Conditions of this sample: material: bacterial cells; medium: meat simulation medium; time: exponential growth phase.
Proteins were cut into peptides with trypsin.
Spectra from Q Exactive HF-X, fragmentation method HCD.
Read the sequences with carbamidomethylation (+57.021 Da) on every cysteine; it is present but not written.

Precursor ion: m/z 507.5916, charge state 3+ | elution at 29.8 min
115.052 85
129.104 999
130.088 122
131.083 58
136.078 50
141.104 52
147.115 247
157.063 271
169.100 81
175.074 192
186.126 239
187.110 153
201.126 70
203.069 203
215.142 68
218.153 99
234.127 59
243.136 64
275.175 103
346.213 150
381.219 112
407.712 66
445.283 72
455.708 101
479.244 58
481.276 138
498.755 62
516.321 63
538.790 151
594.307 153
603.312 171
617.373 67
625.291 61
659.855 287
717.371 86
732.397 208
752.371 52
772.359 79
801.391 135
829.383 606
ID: SDLEDTKDTAVAGAK
Probability: 99%
Modifications: none; Chemical formula: C62H105N17O27; Bond coverage: 13 of 14
Peak assignments: y1-H2O at 129.104, y13(2+) at 659.855, y1 at 147.115, y8 at 732.397, b2 at 203.069, a2 at 175.074, y12(2+) at 603.312, y12-H2O(2+) at 594.307, y11(2+) at 538.790, y4 at 346.213, y10(2+) at 481.276, y1-NH3 at 130.088, y3 at 275.175, y2 at 218.153, y14(2+) at 717.371, y5 at 445.283, y2-NH3 at 201.126, int. LE-CO at 215.142, y7 at 617.373, int. LE at 243.136, y6 at 516.321